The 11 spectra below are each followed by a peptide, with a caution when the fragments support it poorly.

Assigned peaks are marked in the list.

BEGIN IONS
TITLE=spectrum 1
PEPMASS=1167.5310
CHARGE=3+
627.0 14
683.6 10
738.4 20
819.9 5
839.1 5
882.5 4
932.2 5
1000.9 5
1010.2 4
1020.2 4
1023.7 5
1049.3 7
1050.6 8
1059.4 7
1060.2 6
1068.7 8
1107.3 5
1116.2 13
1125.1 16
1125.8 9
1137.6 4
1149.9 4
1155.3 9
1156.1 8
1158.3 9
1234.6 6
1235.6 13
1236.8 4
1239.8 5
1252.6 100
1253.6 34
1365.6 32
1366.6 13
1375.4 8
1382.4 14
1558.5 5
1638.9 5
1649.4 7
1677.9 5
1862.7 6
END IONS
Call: unidentified
Neutral mass: 3499.571 Da

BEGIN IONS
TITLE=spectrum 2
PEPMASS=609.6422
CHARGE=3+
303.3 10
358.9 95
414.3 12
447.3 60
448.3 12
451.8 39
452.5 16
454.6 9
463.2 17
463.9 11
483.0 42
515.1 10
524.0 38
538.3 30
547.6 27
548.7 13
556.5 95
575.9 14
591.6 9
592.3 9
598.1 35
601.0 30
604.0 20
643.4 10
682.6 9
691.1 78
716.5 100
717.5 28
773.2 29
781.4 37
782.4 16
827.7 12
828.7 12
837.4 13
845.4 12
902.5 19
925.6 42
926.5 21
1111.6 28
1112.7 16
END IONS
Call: no confident match
Neutral mass: 1825.905 Da

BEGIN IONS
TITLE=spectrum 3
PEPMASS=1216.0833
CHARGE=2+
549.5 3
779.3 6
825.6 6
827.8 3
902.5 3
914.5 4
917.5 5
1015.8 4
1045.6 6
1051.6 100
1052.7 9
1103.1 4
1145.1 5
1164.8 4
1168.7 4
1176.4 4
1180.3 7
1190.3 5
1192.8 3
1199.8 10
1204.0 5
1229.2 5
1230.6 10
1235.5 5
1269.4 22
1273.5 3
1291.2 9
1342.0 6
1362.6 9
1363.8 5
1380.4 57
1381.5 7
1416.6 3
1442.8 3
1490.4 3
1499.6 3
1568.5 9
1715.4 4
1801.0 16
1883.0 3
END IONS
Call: unassigned
Neutral mass: 2430.152 Da

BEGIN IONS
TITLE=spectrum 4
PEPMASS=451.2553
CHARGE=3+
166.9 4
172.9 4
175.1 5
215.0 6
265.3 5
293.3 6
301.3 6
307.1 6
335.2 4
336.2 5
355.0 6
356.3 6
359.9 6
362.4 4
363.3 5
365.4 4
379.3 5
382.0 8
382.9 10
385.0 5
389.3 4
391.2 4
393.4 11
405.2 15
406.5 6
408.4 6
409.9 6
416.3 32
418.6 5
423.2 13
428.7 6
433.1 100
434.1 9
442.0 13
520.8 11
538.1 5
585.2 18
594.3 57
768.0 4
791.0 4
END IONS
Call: no confident match
Neutral mass: 1350.744 Da

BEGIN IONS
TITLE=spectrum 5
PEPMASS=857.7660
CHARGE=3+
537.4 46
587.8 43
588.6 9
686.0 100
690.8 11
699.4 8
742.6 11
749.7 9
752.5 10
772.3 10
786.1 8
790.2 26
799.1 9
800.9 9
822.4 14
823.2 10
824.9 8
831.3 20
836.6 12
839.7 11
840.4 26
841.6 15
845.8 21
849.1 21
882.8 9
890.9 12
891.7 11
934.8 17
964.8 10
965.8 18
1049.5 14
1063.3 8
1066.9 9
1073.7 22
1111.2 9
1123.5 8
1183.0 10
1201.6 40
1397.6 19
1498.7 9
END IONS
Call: no reliable match
Neutral mass: 2570.276 Da

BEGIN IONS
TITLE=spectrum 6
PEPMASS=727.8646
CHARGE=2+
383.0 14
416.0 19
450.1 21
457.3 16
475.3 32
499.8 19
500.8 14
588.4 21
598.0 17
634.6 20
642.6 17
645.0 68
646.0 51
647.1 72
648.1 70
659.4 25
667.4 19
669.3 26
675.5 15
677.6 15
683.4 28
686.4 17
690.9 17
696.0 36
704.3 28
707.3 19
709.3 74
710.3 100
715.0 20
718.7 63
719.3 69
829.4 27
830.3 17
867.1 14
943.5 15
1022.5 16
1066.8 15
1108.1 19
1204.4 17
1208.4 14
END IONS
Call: unidentified
Neutral mass: 1453.715 Da

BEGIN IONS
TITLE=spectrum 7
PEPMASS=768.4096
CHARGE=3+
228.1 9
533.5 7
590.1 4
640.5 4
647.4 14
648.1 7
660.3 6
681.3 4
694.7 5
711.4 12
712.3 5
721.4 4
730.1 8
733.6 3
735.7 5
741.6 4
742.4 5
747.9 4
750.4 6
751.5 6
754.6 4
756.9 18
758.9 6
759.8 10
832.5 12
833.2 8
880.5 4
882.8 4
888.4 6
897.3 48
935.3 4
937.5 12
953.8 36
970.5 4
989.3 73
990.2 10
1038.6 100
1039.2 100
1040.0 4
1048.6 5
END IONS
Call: unidentified
Neutral mass: 2302.207 Da

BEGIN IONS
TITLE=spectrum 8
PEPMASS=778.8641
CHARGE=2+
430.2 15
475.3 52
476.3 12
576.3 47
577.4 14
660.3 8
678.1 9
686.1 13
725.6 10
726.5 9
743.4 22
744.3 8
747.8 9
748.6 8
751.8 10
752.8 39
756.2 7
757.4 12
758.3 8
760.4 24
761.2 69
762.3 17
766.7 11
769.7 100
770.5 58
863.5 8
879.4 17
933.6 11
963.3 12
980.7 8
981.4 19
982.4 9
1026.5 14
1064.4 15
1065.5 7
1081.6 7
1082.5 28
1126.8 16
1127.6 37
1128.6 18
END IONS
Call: no peptide assigned
Neutral mass: 1555.714 Da

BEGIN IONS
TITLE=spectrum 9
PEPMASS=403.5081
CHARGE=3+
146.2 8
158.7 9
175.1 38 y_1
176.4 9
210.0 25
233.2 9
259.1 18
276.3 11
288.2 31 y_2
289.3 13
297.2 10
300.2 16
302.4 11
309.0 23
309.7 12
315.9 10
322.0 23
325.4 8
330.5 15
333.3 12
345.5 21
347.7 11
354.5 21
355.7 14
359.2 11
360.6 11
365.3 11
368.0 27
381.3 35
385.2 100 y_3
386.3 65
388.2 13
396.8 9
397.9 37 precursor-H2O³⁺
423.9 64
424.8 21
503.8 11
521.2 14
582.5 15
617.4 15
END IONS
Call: YT[+79.9663]IAS[+79.9663]KPP[+15.9949]R (prob. 65%); else Y[+79.9663]T[+79.9663]IASKPP[+15.9949]R (prob. 25%); else YT[+79.9663]IAS[+79.9663]KP[+15.9949]PR (prob. 10%)
Neutral mass: 1207.502 Da

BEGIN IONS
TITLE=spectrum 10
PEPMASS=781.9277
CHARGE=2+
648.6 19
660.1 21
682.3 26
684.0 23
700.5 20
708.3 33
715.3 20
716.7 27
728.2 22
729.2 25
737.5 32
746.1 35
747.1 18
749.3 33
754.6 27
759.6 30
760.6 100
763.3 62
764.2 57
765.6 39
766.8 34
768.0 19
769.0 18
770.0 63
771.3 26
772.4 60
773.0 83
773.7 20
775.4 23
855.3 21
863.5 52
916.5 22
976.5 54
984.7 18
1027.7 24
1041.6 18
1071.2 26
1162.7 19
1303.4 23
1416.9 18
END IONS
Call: none found
Neutral mass: 1561.841 Da

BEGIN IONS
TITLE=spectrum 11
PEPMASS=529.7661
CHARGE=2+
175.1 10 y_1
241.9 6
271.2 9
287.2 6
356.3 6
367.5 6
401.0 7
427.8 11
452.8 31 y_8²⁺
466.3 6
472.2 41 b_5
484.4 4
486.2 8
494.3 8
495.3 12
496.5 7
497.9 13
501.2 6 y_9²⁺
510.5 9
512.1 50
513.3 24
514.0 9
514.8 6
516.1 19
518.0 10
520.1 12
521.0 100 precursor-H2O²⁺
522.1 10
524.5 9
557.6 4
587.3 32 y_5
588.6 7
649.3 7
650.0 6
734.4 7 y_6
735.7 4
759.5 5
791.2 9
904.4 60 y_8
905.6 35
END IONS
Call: GPGP[+15.9949]FSP[+15.9949]P[+15.9949]VR (prob. 95%)
Intensity explained: 45% | Backbone bonds with an ion: 5 of 9 | Source protein: Receptor-type tyrosine-protein phosphatase S (PTPRS, Q13332) | Protein positions: 1017-1026 | Species: Homo sapiens | Neutral mass: 1057.518 Da | Residues whose order the peaks leave open: G3-P4, S6-V9

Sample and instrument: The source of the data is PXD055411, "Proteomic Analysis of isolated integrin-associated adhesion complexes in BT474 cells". The origin of the sample is Homo sapiens. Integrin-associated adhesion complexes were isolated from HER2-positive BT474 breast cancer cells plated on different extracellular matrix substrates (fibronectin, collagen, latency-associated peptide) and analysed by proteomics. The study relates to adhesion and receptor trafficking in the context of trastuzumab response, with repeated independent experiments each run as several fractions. Tandem mass spectra were obtained on LTQ FT. MS2 resolution: low (0.5 m/z tolerance).